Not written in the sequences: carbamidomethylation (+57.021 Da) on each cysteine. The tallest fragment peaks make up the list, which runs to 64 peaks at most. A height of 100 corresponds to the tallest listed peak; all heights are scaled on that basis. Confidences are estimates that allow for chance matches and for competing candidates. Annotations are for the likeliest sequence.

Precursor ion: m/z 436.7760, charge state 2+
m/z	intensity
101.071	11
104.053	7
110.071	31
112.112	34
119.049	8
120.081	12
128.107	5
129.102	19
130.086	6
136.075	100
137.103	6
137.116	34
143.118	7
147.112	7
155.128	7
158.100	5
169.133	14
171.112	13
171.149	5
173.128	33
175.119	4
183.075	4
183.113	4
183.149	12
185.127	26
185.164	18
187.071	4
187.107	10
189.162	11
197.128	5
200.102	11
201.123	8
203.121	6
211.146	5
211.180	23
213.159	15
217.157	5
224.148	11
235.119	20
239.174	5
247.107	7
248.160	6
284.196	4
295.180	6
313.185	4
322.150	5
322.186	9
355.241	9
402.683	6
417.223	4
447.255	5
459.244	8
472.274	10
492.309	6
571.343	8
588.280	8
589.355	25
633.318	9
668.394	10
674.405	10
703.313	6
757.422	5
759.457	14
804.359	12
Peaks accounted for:
- 155.128: y1+
- 355.241: y3+
- 589.355: y5+
- 295.180: y5++
- 759.457: y7+
- 171.112: b2+
- 284.196: b3+
- 137.116: y1-H2O+
- 571.343: y5-H2O+
- 143.118: a2+
- 110.071: immonium H
ID: IGLPHSIK(+8)
ID confidence: likely, 80%
Alternative assignments: none
Observed mass: 871.537 Da

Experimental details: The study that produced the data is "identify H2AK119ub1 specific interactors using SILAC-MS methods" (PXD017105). Organism of origin: Homo sapiens. The study seeks nuclear proteins that bind specifically to nucleosomes carrying H2A lysine 119 monoubiquitination. Immobilised unmodified H2A or H2AK119ub1 mononucleosomes were incubated with SILAC light or heavy 293T nuclear extracts, and the pull-downs were combined and analysed in forward and label-swapped reverse experiments, each in duplicate. Cleavage enzyme: trypsin. The fragmentation method was HCD, and the measurements were made on Q Exactive.